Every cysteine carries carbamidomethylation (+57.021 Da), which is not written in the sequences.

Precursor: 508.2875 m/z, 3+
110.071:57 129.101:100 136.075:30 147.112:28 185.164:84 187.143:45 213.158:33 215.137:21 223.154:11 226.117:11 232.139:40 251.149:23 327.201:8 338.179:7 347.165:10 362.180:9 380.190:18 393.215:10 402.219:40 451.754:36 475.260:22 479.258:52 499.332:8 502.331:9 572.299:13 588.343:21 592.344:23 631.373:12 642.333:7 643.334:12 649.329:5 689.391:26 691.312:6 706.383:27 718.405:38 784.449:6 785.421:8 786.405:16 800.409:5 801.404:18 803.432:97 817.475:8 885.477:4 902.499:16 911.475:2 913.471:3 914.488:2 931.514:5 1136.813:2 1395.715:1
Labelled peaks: y1-H2O = 129.101; immonium H = 110.071; b4 = 479.258; y6 = 718.405; y1 = 147.112; b6 = 706.383; b2 = 251.149; b5 = 592.344; b3 = 380.190; y5 = 631.373; a2 = 223.154; b3-H2O = 362.180; y4 = 502.331; y7 = 817.475; internal VLN = 327.201; y8 = 931.514; y8-NH3 = 914.488
Putative peptide: HLEVLNVSENKLK - secure
PTMs: none
Formula: C67H115N19O21
Calculated mass: 1521.8515 Da
Matched intensity: 39%
Bond coverage: 9 of 12
From protein: Tubulin-specific chaperone E (TBCE, Q15813)
Order not shown by the fragments: H1-L2, N10-L12

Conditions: The origin of the sample is Homo sapiens. The proteins underwent trypsin digestion. Precursors were fragmented using HCD.